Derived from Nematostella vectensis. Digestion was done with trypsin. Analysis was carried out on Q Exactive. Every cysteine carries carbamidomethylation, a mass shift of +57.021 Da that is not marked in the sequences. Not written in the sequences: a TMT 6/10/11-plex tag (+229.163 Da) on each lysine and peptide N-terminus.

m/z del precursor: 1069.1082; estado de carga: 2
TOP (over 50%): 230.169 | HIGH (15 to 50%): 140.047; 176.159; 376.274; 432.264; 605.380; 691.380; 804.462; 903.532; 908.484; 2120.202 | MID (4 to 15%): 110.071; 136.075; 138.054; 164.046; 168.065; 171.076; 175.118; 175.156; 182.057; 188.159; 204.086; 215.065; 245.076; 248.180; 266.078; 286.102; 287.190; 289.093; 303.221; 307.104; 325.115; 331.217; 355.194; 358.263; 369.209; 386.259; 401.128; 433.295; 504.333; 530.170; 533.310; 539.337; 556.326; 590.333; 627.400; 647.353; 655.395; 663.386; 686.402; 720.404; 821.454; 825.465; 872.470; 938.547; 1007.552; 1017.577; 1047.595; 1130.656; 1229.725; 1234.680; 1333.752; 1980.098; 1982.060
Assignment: TTTGTIVNLVSTDTQK - 0.99
Bonds covered: 15 of 15 | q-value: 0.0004 | Protein match: ABC transmembrane type-1 domain-containing protein (NEMVEDRAFT_v1g83359, A7RIV8) | Location: 161-176 | Order not fixed by the main ion series: none
Identified fragments: 230.169 whole tag; 376.274 y1; 605.380 y3; 691.380 b5; 908.484 y6; 804.462 b6; 432.264 b2; 903.532 b7; 331.217 b1; 1017.577 b8; 1130.656 b9; 1007.552 y7; 504.333 y2; 1234.680 y9; 358.263 y1-H2O; 590.333 b4; 533.310 b3; 821.454 y5; 1229.725 b10; 663.386 a5; 1333.752 y10; 303.221 a1; 720.404 y4